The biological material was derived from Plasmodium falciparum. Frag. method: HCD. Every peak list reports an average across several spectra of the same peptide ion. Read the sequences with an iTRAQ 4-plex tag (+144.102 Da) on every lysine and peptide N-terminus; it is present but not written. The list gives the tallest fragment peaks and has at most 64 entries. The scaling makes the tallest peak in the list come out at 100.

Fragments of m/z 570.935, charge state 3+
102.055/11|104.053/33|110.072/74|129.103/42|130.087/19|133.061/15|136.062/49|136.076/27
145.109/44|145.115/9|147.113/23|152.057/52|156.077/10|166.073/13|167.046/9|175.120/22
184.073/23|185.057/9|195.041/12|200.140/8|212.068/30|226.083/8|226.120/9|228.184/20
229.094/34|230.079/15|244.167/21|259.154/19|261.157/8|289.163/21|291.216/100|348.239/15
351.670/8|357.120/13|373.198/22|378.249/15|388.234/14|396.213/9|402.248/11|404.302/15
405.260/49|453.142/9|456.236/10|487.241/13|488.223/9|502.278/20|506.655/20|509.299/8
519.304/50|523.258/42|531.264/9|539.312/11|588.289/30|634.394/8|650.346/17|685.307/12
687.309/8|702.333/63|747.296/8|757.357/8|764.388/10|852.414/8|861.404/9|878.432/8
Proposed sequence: NNTNNMNNMNNK [almost certain]
Cleavages seen: 10 of 11; Residues the ladder does not order: T3-N4
Fragment assignments: 104.053 = immonium M, 145.109 = tag ion, 259.154 = b1, 291.216 = y1, 373.198 = b2, 388.234 = y2-NH3, 405.260 = y2, 456.236 = b3-H2O, 502.278 = y3-NH3, 519.304 = y3, 588.289 = b4, 650.346 = y4, 685.307 = b5-NH3, 702.333 = b5, 764.388 = y5, 861.404 = y6-NH3, 878.432 = y6